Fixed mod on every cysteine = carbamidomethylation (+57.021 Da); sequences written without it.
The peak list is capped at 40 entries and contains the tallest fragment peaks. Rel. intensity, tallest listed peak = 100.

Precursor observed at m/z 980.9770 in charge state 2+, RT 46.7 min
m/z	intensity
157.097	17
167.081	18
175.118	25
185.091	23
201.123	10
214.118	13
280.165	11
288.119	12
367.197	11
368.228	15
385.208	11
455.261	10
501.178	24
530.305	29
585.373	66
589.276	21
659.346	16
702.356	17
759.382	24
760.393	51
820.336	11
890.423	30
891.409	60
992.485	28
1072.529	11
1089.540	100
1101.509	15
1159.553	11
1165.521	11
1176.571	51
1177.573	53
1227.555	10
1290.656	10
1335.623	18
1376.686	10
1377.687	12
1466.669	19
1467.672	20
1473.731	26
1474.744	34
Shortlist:
  SAEYMTHAPLGSLNSVGGVA (50%)
  other (50%)
Marked peaks:
mz,ion
288.119,b3
820.336,b7
1101.509,b10
1227.555,b12-H2O

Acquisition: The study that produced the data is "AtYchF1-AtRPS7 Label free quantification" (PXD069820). The origin of the sample is Arabidopsis thaliana. Recorded for this sample: material: whole seedlings; time: 11 days old. The proteins underwent trypsin digestion. The measurements used Orbitrap Fusion Lumos as the mass spectrometer and HCD for fragmentation.